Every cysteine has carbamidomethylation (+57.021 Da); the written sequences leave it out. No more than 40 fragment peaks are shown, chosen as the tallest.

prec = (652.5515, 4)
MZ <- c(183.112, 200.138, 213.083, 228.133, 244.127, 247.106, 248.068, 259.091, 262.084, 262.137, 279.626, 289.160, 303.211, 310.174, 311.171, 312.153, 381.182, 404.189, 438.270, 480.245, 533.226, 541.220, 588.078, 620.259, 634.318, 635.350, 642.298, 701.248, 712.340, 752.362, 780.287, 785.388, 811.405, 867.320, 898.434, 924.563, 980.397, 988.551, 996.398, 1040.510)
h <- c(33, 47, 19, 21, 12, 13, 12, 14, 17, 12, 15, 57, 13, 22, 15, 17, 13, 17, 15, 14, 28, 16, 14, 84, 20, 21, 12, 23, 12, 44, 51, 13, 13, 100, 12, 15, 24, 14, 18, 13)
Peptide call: QVTCVAASPHKDSVFLSCSEDNR
Certainty: high
Mods: only the fixed ones
Elemental formula: C107H171N33O39S2
Error: -3.2 ppm
Matched intensity: 54%
Bonds covered: 8 of 22
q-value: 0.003
Protein: Methylosome protein WDR77 (WDR77, Q9BQA1)
Protein's organism: Homo sapiens
Neutral mass: 2606.177 Da
Residues the ladder does not order: Q1-V2, T3-F15, N22-R23
Peak annotations: y(2) (289.160) | y(3) (404.189) | y(4) (533.226) | y(5) (620.259) | y(6) (780.287) | y(7) (867.320) | y(8) (980.397) | b(2) (228.133) | b(3)-H2O (311.171) | b(3)-NH3 (312.153) | b(7)-H2O (712.340) | a(2) (200.138) | KD internal (244.127) | SC internal (248.068) | TC internal (262.084)

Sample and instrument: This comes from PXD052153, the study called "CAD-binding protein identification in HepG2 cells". Taxonomy: Homo sapiens. Anti-FLAG M2 agarose pull-down of FLAG-CAD from HepG2 cells, washed in ammonium bicarbonate, on-bead DTT/IAA reduction-alkylation and trypsin digestion, C18 cleanup; LC-MS/MS on Q Exactive. enzyme=trypsin. Tandem mass spectra were obtained on Q Exactive by means of HCD fragmentation.